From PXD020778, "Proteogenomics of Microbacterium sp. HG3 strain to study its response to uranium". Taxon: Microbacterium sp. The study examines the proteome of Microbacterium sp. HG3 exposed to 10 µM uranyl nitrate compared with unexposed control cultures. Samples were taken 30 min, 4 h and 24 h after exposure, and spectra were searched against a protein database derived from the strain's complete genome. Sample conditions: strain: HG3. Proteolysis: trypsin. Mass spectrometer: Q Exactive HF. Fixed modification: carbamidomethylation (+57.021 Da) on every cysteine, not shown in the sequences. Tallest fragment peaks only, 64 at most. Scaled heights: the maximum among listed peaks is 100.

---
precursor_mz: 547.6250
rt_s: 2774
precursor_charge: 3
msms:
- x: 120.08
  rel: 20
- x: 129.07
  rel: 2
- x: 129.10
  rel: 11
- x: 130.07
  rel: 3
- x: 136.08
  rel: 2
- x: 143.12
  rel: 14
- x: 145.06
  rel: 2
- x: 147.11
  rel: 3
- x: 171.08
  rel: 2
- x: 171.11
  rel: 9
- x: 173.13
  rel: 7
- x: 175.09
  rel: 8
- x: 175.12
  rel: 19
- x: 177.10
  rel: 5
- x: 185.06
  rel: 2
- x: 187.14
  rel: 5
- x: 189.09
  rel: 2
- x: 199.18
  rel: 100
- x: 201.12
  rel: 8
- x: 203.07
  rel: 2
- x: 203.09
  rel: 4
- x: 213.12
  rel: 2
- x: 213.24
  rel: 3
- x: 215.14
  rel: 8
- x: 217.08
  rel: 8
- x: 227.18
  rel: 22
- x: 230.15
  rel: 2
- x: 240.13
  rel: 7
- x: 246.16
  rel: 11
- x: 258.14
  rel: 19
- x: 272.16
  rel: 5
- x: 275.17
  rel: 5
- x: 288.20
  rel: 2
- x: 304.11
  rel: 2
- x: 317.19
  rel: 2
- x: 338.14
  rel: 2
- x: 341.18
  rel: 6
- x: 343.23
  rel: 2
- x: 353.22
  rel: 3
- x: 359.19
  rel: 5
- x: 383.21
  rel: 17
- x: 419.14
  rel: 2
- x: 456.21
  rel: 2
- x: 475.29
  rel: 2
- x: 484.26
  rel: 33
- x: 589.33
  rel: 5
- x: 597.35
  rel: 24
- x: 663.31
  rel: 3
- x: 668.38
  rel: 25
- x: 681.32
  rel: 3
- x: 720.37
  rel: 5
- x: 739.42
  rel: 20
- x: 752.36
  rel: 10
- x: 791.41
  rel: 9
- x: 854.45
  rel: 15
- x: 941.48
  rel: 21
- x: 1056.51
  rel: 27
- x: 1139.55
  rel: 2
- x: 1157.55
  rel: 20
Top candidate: LLSGLTDSDAALTHAR, high
Formula: C69H117N21O25 | Theoretical neutral mass: 1639.8529 Da | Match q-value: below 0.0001
Ion assignments:
  199.18 a2
  484.26 y4
  1056.51 y10
  668.38 y6
  597.35 y5
  227.18 b2
  941.48 y9
  739.42 y7
  1157.55 y11
  175.12 y1
  258.14 internal LSG
  383.21 y3
  854.45 y8
  143.12 internal GL-CO
  246.16 y2
  171.11 internal GL
  217.08 internal TD
  201.12 internal LS
  215.14 internal LT
  173.13 internal LS-CO
  240.13 internal LSG-H2O
  359.19 internal SGLT
  272.16 internal GLT
  187.14 internal LT-CO
  353.22 b4-H2O
  189.09 internal TD-CO
  145.06 internal SG
  419.14 internal TDSD
  304.11 internal TDS
  203.07 internal DS
  1139.55 y11-H2O
  185.06 internal DS-H2O